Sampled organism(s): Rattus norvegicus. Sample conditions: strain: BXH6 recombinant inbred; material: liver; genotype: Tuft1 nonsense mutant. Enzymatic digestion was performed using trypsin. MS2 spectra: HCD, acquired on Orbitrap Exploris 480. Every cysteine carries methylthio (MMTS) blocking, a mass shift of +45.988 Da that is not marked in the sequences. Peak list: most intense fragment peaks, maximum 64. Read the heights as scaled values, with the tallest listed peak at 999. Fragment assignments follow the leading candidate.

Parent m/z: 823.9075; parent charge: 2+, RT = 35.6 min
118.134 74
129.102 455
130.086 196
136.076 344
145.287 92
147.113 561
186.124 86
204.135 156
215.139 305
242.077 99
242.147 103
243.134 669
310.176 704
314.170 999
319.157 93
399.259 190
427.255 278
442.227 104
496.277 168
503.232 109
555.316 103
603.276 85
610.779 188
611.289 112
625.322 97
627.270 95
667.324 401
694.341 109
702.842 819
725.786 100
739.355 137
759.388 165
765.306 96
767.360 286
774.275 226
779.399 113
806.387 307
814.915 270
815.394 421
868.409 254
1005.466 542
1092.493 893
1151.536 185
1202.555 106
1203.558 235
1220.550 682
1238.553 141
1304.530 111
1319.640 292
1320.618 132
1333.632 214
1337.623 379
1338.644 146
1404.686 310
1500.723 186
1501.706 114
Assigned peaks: b3 314.170 | y9 1092.493 | y12 2+ 702.842 | y2 310.176 | y10 1220.550 | b2 243.134 | y1 147.113 | y8 1005.466 | y1-H2O 129.102 | p-NH3 2+ 815.394 | y11 2+ 667.324 | b12 1337.623 | immonium Y 136.076 | y12 1404.686 | a2 215.139 | b12-H2O 1319.640 | y13 2+ 767.360 | b4 427.255 | p-H2O 2+ 814.915 | y7 868.409 | y11 1333.632 | y1-NH3 130.086 | a4 399.259 | y10 2+ 610.779 | b13 1500.723 | b10 1151.536 | y4 496.277 | b11 1238.553 | y6 739.355 | b12-NH3 1320.618 | b7 779.399 | y12-NH3 2+ 694.341 | y8 2+ 503.232 | y10-H2O 1202.555 | internal EALQ 442.227 | internal LQ 242.147 | b5 555.316 | y5 625.322
Leading candidate: IEALQSHENESVYK
Probability: 0.99
Alternatives: none found
Calculated monoisotopic mass: 1645.7948 Da
Mass error: +3.4 ppm
Backbone bonds with an ion: 13 of 13
Precursor neutral mass: 1645.800 Da